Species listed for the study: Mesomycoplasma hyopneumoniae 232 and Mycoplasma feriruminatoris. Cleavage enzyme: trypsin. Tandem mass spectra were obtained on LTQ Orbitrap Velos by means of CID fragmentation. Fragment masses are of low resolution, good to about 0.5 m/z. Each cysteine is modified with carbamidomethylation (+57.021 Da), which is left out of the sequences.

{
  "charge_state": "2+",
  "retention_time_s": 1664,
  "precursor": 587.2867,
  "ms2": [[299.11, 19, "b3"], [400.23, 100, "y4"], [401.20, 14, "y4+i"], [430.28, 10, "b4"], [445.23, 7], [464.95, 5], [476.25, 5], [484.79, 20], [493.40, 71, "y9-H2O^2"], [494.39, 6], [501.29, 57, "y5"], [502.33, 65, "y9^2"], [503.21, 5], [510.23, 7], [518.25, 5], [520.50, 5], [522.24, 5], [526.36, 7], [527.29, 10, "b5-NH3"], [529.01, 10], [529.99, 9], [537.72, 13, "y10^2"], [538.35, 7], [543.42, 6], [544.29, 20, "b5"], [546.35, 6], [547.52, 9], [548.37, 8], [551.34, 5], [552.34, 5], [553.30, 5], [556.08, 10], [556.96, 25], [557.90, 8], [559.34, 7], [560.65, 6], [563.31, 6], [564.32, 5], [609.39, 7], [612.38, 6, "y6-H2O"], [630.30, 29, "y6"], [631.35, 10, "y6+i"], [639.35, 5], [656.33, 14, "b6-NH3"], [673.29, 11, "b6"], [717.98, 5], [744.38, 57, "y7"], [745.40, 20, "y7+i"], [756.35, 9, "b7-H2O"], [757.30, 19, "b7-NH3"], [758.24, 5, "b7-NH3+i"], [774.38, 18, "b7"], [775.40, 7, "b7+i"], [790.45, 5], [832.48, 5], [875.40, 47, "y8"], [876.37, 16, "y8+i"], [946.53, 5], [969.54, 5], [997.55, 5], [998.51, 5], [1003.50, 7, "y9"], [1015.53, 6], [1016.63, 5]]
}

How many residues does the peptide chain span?
11 amino acid residues.

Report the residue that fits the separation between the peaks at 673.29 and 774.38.
The gap comes to 101.09. The residue that fits is threonine (T), residue mass 101.05.

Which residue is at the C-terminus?
The residue is arginine (R).

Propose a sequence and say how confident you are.
VAQMNETPGAR
Certainty: high, 99%

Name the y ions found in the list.
y4, y5, y6, y7, y8, y9 and y10.

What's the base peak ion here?
m/z 400.23 is labelled y4, which refers to the last 4 residues (PGAR), charge 1+.